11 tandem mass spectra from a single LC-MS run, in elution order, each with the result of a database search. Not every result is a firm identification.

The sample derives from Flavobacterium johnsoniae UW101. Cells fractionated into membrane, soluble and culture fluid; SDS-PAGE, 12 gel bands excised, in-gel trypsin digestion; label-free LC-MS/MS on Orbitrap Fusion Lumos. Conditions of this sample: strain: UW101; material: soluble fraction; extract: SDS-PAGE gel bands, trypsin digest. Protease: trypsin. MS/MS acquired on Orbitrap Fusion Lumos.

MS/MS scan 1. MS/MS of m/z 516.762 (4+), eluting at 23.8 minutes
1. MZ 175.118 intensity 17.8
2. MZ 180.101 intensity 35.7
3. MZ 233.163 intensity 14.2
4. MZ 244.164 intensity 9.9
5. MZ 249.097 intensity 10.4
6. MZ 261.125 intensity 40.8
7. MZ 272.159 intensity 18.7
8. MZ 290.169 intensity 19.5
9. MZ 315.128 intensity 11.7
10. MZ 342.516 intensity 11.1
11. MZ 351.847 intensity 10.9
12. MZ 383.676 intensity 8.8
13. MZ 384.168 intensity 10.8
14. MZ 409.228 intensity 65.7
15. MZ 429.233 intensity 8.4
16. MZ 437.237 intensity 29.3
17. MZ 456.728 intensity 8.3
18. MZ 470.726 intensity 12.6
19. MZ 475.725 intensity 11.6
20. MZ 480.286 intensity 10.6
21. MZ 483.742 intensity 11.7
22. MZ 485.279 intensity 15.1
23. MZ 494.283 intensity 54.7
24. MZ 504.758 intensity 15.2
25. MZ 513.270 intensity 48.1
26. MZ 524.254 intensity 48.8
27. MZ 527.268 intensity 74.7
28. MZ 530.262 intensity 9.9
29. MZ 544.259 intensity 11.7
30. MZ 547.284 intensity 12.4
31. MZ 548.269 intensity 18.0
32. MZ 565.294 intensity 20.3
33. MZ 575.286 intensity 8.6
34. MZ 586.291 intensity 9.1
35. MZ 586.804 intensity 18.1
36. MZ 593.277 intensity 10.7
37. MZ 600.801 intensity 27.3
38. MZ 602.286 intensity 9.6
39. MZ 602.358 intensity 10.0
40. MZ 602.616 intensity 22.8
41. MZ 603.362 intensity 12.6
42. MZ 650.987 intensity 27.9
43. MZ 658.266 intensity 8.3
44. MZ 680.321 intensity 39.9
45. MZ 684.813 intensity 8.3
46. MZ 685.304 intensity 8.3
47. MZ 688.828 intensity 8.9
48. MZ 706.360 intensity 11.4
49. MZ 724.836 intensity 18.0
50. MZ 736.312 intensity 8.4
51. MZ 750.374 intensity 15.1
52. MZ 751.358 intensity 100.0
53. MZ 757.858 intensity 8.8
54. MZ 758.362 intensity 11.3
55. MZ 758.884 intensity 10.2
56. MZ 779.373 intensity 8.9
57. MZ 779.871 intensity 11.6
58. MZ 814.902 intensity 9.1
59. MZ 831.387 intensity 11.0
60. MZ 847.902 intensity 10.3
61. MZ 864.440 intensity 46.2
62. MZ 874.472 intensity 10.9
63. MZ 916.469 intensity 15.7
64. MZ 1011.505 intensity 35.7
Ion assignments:
290.169 → y2
437.237 → y3
565.294 → y4
680.321 → y5
751.358 → y6
864.440 → y7
1011.505 → y8
779.373 → y13(2+)
847.902 → y14(2+)
650.987 → y16(3+)
916.469 → b8
527.268 → b9(2+)
351.847 → b9(3+)
600.801 → b10(2+)
750.374 → b13(2+)
272.159 → y2-18
547.284 → y4-18
548.269 → y4-17
315.128 → int ADQ
779.871 → y13(2+) M+1
What it could be:
* IKQHSHNAHFLADQFE(+14.02)K | highly likely, 90%

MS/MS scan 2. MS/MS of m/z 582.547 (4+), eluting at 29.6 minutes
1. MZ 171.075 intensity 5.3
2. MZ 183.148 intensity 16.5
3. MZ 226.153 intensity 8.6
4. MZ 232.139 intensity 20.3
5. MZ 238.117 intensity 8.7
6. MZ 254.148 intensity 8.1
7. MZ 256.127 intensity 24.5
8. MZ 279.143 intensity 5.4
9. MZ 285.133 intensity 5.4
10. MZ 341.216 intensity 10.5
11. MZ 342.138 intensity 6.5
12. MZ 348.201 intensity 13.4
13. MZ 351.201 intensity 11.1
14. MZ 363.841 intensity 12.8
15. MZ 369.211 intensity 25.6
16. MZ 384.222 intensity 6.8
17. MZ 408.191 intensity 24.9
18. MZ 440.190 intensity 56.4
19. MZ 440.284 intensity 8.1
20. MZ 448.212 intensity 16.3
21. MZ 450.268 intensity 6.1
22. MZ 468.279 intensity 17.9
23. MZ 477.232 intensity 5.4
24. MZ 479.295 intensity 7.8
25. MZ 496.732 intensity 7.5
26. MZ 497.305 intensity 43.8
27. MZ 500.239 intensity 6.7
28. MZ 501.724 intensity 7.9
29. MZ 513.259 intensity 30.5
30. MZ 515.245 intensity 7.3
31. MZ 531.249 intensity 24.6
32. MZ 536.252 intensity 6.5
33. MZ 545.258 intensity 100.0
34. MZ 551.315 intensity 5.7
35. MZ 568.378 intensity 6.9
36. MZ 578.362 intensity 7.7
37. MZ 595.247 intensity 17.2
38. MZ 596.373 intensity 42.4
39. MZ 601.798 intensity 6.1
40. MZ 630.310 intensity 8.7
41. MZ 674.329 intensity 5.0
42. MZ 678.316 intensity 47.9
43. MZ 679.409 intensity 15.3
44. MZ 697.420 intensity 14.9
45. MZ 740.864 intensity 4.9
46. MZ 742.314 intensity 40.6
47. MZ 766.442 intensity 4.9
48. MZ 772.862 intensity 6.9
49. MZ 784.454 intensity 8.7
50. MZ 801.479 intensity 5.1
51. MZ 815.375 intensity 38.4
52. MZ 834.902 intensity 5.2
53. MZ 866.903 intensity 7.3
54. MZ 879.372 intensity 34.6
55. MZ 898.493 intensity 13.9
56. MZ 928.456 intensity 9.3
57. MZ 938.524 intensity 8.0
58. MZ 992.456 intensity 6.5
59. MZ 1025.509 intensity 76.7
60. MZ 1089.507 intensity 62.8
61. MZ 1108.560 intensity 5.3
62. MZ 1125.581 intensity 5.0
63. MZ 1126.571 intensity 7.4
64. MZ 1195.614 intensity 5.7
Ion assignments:
232.139 → y2
448.212 → y4
595.247 → y5
742.314 → y6
879.372 → y7
440.190 → y7(2+)
992.456 → y8
496.732 → y8(2+)
1089.507 → y9
545.258 → y9(2+)
363.841 → y9(3+)
601.798 → y10(2+)
630.310 → y11(2+)
477.232 → y13(3+)
515.245 → y14(3+)
226.153 → b2
384.222 → b4
497.305 → b5
596.373 → b6
697.420 → b7
784.454 → b8
898.493 → b9
1125.581 → b12
531.249 → y5-64
678.316 → y6-64
815.375 → y7-64
408.191 → y7-64(2+)
928.456 → y8-64
1025.509 → y9-64
513.259 → y9-64(2+)
536.252 → y9-18(2+)
1195.614 → y11-64
479.295 → b5-18
578.362 → b6-18
679.409 → b7-18
766.442 → b8-18
1108.560 → b12-17
568.378 → a6
171.075 → int T(-18.01)S
238.117 → int PGT-18
256.127 → int PGT
285.133 → int HF
342.138 → int NT(-18.01)SG
348.201 → int PIH
369.211 → int PGTL
468.279 → int PGTLV
What it could be:
* KPGTLVTSNT(-18.01)SGIPIHFM(+15.99)SEGR | about even, 55%
* KPGTLVTSNTS(-18.01)GIPIHFM(+15.99)SEGR | less likely, 35%
The site of the modification is ambiguous.

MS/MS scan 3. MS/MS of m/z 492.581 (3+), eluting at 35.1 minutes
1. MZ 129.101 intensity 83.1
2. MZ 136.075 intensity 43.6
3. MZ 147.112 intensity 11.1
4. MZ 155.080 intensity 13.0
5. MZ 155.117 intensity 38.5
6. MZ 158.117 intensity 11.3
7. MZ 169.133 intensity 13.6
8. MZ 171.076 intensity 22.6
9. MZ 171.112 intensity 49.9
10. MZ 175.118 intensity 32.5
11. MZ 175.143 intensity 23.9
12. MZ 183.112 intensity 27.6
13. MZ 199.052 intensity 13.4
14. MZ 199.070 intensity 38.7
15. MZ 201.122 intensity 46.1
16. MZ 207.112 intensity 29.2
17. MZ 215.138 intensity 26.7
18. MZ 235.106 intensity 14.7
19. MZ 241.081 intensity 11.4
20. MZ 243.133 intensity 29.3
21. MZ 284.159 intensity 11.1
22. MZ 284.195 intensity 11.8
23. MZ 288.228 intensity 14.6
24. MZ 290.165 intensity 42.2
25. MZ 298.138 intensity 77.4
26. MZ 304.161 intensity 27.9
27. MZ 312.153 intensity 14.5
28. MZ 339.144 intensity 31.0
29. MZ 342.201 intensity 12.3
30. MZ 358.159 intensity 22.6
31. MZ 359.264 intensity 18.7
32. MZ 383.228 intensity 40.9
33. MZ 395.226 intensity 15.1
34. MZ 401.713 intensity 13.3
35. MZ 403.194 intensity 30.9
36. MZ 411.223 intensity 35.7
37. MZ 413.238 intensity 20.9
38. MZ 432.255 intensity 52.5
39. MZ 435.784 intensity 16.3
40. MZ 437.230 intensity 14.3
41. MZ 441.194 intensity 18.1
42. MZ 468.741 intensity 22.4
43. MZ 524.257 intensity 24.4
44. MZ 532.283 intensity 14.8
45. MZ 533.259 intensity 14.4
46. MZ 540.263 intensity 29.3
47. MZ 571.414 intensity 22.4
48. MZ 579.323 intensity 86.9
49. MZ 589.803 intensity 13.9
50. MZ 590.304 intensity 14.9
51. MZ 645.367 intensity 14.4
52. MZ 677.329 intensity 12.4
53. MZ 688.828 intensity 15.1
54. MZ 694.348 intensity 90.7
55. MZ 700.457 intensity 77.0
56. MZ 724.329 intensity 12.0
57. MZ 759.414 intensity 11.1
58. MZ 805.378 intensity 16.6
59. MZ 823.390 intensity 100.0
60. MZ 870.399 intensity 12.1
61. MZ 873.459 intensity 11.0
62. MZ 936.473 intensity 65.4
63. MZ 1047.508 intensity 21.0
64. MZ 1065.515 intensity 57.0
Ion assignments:
175.118 → y1
304.161 → y2
432.255 → y3
579.323 → y4
290.165 → y4(2+)
694.348 → y5
823.390 → y6
936.473 → y7
468.741 → y7(2+)
1065.515 → y8
533.259 → y8(2+)
589.803 → y9(2+)
183.112 → b2
298.138 → b3
411.223 → b4
540.263 → b5
805.378 → y6-18
403.194 → y6-18(2+)
1047.508 → y8-18
524.257 → y8-18(2+)
155.117 → a2
383.228 → a4
215.138 → int IE-28
243.133 → int IE
358.159 → int DIE
590.304 → y9(2+) M+1
What it could be:
* (+26.02)-VGDIELEDFKER | highly likely, 85%

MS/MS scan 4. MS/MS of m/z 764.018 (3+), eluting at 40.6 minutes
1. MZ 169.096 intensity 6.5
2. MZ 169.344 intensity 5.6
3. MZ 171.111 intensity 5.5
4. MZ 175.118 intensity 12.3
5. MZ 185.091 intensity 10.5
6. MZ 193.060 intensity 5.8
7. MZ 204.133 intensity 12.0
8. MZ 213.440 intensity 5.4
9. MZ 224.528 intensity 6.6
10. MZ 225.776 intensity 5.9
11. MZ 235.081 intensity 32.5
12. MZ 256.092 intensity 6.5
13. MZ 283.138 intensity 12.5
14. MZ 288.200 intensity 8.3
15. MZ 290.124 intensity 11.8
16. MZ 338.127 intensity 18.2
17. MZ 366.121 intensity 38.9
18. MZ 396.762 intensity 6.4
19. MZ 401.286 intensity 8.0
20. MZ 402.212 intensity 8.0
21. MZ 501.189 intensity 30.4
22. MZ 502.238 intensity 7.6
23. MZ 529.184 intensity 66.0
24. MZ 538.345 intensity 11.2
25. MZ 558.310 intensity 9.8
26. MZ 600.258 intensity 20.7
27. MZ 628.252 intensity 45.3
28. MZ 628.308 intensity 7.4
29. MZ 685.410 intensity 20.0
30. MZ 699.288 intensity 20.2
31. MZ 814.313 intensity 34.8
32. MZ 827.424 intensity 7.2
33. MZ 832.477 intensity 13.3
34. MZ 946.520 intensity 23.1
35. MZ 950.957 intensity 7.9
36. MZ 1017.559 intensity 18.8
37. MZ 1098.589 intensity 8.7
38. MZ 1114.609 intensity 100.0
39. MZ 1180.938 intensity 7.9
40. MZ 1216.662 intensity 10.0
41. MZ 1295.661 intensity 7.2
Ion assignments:
175.118 → y1
288.200 → y2
401.286 → y3
538.345 → y4
685.410 → y5
832.477 → y6
946.520 → y7
1017.559 → y8
1114.609 → y9
235.081 → b2
366.121 → b3
529.184 → b4
628.252 → b5
699.288 → b6
814.313 → b7
256.092 → b4-18(2+)
338.127 → a3
501.189 → a4
600.258 → a5
169.096 → int PA
171.111 → int VA
283.138 → int PAN
What it could be:
* HN(-17.03)MYVADC(+57.02)TTPANFFHLLR | more likely than not, 75%

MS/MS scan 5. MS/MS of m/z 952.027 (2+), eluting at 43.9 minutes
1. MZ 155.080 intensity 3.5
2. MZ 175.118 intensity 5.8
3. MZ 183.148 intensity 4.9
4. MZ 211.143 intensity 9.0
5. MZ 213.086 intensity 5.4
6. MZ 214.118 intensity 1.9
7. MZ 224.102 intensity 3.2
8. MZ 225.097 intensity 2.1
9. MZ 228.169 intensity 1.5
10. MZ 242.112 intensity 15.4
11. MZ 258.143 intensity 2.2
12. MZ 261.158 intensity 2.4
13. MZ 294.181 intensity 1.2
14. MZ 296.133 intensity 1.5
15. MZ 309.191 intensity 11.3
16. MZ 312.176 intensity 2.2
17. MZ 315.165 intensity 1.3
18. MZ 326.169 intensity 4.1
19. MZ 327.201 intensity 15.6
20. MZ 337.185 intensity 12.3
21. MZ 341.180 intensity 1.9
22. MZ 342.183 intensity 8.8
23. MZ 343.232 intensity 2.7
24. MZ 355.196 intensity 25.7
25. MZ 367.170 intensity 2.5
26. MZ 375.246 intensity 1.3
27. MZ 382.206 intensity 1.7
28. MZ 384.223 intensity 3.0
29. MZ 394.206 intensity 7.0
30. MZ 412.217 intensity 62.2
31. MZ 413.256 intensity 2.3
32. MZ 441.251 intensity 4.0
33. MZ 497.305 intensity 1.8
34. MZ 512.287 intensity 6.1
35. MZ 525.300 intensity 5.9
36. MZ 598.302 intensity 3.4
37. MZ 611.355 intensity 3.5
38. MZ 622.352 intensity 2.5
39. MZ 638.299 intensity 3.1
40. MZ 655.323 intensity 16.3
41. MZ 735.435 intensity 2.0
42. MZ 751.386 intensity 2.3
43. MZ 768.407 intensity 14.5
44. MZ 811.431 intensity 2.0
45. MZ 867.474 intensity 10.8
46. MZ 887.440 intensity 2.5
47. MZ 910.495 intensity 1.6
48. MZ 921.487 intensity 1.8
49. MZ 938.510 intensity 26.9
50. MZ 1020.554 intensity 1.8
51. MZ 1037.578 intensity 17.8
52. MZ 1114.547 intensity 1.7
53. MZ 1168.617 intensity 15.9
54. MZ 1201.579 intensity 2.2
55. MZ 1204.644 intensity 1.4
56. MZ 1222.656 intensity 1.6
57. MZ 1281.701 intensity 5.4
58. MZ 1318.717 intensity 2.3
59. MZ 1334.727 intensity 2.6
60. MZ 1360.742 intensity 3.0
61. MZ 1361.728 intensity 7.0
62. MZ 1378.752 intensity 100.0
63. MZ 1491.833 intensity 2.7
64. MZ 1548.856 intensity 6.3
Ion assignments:
175.118 → y1
312.176 → y2
598.302 → y5
655.323 → y6
768.407 → y7
867.474 → y8
938.510 → y9
1037.578 → y10
1168.617 → y11
1281.701 → y12
1378.752 → y13
1491.833 → y14
1548.856 → y15
155.080 → b2
242.112 → b3
355.196 → b4
412.217 → b5
525.300 → b6
622.352 → b7
735.435 → b8
638.299 → y6-17
751.386 → y7-17
921.487 → y9-17
1020.554 → y10-17
1360.742 → y13-18
1361.728 → y13-17
224.102 → b3-18
337.185 → b4-18
394.206 → b5-18
214.118 → a3
327.201 → a4
384.223 → a5
497.305 → a6
183.148 → int LP-28
211.143 → int LP
258.143 → int GSL
315.165 → int GSLG
342.183 → int PLM
367.170 → int QTH
441.251 → int PLMV
512.287 → int PLMVA
611.355 → int PLMVAV
What it could be:
* (+26.02)-AGSLGLPLMVAVIGGQTHR | highly likely, 90%

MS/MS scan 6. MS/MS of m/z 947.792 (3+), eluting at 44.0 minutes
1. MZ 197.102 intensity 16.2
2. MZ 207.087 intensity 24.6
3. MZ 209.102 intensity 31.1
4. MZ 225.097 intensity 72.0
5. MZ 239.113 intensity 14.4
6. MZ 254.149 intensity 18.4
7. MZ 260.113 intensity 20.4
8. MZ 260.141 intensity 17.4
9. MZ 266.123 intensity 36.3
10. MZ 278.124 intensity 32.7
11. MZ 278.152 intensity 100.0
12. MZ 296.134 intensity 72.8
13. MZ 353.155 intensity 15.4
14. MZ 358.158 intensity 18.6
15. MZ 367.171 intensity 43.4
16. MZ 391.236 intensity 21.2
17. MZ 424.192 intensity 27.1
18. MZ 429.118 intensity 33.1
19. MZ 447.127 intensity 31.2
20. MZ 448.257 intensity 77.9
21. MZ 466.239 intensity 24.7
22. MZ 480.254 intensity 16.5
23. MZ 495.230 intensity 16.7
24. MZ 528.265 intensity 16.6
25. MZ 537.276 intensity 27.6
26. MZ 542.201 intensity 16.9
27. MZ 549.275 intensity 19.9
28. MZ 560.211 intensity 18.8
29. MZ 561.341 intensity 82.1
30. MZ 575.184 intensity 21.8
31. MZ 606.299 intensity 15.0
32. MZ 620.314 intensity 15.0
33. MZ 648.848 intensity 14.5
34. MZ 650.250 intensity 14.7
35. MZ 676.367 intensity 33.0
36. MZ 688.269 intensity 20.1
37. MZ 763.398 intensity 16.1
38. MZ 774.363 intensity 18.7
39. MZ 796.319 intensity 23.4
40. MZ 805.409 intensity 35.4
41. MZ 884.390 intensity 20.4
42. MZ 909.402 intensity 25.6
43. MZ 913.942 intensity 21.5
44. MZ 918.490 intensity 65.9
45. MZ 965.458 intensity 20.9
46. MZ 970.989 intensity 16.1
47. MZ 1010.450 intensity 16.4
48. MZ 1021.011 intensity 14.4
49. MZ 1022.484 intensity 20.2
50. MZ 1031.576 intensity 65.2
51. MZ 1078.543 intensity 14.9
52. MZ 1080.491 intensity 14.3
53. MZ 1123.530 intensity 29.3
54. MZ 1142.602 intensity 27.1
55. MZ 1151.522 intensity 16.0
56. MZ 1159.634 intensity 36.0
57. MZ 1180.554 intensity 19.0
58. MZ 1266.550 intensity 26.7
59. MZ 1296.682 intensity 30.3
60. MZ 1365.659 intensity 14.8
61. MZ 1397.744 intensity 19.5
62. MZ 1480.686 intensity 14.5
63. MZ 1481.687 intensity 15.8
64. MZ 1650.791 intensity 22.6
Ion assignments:
278.152 → y2
391.236 → y3
448.257 → y4
561.341 → y5
676.367 → y6
805.409 → y7
918.490 → y8
1031.576 → y9
1159.634 → y10
1296.682 → y11
648.848 → y11(2+)
1397.744 → y12
763.398 → y14(2+)
913.942 → y17(2+)
1021.011 → y19(2+)
560.211 → b5
688.269 → b7
260.141 → y2-18
1142.602 → y10-17
542.201 → b5-18
884.390 → b9-18
197.102 → int SH-28
207.087 → int SH-18
209.102 → int HA
225.097 → int SH
239.113 → int TH
266.123 → int HQ
278.124 → int ASH-18
296.134 → int ASH
353.155 → int SHAG
358.158 → int LED
367.171 → int THQ
447.127 → int C(+47.98)ASH
480.254 → int THQI
What it could be:
* IC(+47.98)ASHAGLTLGEDGATHQILEDIGLMK | highly likely, 85%

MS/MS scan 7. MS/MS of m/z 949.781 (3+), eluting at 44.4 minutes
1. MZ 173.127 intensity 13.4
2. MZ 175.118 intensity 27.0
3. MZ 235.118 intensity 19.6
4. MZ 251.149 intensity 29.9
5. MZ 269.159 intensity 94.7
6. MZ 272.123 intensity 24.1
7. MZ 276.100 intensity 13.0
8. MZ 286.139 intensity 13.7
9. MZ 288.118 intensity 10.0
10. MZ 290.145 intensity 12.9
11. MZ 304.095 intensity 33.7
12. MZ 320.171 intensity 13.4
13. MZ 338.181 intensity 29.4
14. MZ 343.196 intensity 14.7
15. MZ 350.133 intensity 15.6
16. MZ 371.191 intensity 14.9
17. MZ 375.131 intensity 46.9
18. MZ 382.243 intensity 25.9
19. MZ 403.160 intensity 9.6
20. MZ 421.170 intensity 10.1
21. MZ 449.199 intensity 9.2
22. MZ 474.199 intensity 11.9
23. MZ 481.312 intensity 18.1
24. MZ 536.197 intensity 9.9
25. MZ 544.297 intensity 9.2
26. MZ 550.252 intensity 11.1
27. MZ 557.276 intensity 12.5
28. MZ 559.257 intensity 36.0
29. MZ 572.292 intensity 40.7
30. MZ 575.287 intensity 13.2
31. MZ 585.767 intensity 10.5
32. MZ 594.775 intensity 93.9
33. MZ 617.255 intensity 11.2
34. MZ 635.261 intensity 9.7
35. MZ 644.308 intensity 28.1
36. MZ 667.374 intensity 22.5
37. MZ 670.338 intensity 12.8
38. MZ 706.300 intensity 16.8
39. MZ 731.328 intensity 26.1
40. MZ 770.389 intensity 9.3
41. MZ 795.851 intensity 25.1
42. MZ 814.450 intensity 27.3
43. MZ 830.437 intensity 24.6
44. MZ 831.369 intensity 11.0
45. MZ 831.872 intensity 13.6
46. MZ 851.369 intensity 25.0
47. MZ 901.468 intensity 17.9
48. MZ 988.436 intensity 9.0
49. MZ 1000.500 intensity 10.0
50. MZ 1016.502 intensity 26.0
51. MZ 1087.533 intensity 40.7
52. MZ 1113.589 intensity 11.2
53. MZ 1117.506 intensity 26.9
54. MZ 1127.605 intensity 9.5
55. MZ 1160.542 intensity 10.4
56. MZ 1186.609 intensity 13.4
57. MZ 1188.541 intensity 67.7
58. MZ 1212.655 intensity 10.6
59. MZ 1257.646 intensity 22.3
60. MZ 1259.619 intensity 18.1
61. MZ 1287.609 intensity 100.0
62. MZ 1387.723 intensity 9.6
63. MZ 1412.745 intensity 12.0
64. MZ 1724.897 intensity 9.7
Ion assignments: none made
What it could be: unidentified

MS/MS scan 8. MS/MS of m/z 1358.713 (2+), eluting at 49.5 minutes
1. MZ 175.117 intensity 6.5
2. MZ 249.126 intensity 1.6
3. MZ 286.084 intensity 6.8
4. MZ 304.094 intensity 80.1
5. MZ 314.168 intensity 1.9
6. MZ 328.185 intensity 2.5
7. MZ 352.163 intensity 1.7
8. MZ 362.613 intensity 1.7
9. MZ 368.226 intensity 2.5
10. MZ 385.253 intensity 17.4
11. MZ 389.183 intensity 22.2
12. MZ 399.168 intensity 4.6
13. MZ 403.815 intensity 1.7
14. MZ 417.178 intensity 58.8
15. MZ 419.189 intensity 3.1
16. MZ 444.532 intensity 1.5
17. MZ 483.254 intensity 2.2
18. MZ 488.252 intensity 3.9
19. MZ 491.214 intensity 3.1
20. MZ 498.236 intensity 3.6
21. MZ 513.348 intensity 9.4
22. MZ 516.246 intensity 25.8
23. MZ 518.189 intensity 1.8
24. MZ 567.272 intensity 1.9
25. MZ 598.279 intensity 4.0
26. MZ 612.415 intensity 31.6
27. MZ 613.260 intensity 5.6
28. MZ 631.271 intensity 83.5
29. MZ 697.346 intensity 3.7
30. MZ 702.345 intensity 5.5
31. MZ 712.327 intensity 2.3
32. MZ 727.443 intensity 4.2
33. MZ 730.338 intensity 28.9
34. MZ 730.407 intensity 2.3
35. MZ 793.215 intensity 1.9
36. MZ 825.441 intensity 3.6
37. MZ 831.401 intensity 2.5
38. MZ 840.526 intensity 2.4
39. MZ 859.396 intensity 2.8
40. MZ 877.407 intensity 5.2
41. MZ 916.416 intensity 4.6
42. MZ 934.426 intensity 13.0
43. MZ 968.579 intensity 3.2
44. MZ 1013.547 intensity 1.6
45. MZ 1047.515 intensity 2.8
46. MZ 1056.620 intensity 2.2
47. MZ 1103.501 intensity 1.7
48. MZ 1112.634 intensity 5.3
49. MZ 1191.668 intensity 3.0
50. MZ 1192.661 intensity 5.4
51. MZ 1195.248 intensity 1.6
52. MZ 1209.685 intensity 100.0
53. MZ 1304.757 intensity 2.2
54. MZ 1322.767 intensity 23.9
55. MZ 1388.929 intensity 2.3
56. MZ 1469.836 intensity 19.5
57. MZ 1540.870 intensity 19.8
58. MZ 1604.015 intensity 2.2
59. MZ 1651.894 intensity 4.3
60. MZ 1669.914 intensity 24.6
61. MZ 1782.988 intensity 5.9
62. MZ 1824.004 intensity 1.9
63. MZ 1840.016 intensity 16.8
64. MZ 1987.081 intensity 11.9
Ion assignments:
175.117 → y1
385.253 → y3
513.348 → y4
612.415 → y5
727.443 → y6
840.526 → y7
968.579 → y8
1112.634 → y10
1209.685 → y11
1322.767 → y12
1469.836 → y13
1540.870 → y14
1669.914 → y15
1782.988 → y16
1840.016 → y17
1987.081 → y18
304.094 → b3
417.178 → b4
516.246 → b5
631.271 → b6
730.338 → b7
877.407 → b8
934.426 → b9
1047.515 → b10
368.226 → y3-17
1191.668 → y11-18
1192.661 → y11-17
1304.757 → y12-18
1651.894 → y15-18
286.084 → b3-18
399.168 → b4-18
498.236 → b5-18
567.272 → b6-64
613.260 → b6-18
712.327 → b7-18
859.396 → b8-18
916.416 → b9-18
389.183 → a4
488.252 → a5
702.345 → a7
314.168 → int VDV
328.185 → int IVD
419.189 → int DVFG
483.254 → int PGSQI
598.279 → int PGSQID
What it could be:
* (+42.01)-GGM(+15.99)IVDVFGIEAFLPGSQIDVKPIR | highly likely, 90%

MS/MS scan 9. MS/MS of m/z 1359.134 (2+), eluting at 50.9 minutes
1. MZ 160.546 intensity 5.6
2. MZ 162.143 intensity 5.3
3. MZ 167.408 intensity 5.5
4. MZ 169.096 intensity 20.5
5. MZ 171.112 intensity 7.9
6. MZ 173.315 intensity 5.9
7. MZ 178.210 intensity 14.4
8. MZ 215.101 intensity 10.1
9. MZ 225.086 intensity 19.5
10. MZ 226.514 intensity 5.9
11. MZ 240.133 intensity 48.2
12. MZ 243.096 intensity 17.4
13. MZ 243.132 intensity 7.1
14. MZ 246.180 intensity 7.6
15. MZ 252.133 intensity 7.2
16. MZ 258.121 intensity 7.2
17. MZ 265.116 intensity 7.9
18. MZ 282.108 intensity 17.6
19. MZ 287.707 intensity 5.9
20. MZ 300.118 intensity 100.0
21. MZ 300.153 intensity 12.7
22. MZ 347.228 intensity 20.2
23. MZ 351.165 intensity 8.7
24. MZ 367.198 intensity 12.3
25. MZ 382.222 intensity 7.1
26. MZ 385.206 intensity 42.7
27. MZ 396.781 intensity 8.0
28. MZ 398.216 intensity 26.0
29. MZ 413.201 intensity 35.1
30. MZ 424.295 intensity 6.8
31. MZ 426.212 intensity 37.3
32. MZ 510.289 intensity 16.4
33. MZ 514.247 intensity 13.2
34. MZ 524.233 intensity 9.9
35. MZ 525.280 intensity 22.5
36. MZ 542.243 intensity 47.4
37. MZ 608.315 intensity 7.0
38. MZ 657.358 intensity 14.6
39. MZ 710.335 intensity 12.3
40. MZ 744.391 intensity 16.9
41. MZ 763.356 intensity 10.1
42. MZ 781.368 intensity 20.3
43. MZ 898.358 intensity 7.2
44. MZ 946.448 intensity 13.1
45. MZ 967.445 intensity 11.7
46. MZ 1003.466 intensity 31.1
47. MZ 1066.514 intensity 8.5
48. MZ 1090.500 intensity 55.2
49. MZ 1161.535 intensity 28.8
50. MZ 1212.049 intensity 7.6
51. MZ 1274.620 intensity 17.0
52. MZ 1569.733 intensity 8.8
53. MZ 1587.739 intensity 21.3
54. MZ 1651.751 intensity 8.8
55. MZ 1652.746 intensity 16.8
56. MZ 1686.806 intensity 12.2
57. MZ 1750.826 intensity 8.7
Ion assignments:
246.180 → y2
347.228 → y3
510.289 → y4
657.358 → y5
744.391 → y6
946.448 → y8
1003.466 → y9
1090.500 → y10
1161.535 → y11
1274.620 → y12
1651.751 → y15
1750.826 → y16
243.096 → b2
300.118 → b3
413.201 → b4
542.243 → b5
710.335 → b7
781.368 → b8
967.445 → b9
1066.514 → b10
1587.739 → y15-64
1686.806 → y16-64
225.086 → b2-18
282.108 → b3-18
524.233 → b5-18
763.356 → b8-18
215.101 → a2
385.206 → a4
514.247 → a5
169.096 → int PA
171.112 → int GL
240.133 → int PAA
243.132 → int LE
258.121 → int AW
265.116 → int YT
300.153 → int EGL
426.212 → int PAAW
525.280 → int PAAWV
1652.746 → y15 M+1
What it could be:
* (+42.01)-AEGLEPAAWVTEM(+15.99)LASGSDSFYTVK | highly likely, 90%

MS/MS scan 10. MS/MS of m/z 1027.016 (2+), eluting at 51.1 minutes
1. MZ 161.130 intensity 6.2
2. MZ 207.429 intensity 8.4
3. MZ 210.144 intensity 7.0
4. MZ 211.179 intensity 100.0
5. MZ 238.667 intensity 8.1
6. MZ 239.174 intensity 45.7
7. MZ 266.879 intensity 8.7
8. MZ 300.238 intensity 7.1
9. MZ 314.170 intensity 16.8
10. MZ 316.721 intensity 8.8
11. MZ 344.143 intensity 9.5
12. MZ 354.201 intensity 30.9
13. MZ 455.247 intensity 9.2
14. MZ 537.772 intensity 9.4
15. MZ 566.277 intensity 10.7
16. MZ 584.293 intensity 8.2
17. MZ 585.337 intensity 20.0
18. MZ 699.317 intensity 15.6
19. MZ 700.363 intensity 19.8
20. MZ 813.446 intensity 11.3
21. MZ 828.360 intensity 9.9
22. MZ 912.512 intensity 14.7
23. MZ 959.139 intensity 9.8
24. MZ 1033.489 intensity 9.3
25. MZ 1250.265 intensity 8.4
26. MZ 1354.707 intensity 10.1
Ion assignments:
585.337 → y4
700.363 → y5
813.446 → y6
912.512 → y7
1354.707 → y11
239.174 → b2
354.201 → b3
455.247 → b4
584.293 → b5
699.317 → b6
828.360 → b7
566.277 → b5-18
211.179 → a2
314.170 → int VVD
344.143 → int DEV
What it could be:
* (+26.02)-IVDTEDEVVDVLDKFYK | highly likely, 85%

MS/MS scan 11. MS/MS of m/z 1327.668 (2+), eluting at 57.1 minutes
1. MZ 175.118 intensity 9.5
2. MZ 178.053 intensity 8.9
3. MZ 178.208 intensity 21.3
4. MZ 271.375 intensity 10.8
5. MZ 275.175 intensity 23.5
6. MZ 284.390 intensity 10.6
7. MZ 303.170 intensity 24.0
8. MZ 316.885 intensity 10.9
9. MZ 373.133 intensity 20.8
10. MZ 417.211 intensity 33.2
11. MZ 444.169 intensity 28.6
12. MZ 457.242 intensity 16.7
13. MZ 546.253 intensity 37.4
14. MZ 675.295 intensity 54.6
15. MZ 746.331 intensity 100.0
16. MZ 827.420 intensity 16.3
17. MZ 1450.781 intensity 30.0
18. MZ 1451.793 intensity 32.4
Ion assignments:
457.242 → y3
827.420 → y7
1450.781 → y14
303.170 → b2
417.211 → b3
546.253 → b4
675.295 → b5
746.331 → b6
275.175 → a2
373.133 → int NEE
444.169 → int NEEA
1451.793 → y14 M+1
What it could be:
* (+26.02)-LYNEEAMVVEPAGALTIAALDFYK | about even, 40%